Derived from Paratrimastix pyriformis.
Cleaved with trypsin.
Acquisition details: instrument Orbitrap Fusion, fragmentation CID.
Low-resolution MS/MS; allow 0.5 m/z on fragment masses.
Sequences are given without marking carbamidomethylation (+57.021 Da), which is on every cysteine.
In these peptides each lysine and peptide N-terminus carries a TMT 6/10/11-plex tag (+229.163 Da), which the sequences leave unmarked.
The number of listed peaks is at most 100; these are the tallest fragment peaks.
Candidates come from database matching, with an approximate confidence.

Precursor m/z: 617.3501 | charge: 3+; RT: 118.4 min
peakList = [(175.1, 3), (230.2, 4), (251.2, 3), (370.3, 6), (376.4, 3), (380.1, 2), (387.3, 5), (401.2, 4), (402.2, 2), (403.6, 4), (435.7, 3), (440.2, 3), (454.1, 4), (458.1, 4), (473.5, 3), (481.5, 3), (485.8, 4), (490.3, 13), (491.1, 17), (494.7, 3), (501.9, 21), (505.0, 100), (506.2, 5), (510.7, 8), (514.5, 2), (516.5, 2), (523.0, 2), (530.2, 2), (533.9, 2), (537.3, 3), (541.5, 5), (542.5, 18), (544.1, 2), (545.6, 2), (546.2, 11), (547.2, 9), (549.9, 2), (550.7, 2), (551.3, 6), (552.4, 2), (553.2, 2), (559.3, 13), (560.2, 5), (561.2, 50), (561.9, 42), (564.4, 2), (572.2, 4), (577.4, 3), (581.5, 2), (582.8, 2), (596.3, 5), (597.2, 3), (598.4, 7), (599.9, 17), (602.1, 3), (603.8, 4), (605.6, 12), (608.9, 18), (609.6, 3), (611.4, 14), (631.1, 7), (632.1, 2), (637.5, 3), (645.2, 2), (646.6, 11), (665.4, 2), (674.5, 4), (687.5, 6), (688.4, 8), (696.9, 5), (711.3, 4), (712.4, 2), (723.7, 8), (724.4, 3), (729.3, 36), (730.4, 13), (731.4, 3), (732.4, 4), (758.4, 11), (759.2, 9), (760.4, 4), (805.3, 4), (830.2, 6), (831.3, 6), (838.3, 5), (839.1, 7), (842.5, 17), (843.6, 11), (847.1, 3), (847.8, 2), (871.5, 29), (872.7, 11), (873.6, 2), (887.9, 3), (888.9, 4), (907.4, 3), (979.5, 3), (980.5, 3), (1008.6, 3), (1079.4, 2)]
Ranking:
* SLEQALHLLGTAPDR 99%
Precursor error: +1.3 ppm | Bonds covered: 6 of 14 | Protein's organism: Paratrimastix pyriformis | Precursor neutral mass: 1849.028 Da
Fragment annotation: 175.1 is y1, 490.3 is y9^2+, 505.0 is b7^2+, 559.3 is y5 or b3, 561.2 is b8^2+, 608.9 is b9-H2O^2+, 611.4 is precursor-H2O^3+, 646.6 is b10^2+ or y12^2+, 688.4 is b11-NH3^2+ or b11-H2O^2+, 696.9 is b11^2+, 723.7 is b12-H2O^2+, 729.3 is y7, 730.4 is y7 isotope, 732.4 is b12^2+, 758.4 is b5 or y14-H2O^2+, 842.5 is y8, 843.6 is y8 isotope, 871.5 is b6, 872.7 is b6 isotope, 979.5 is y9, 1008.6 is b7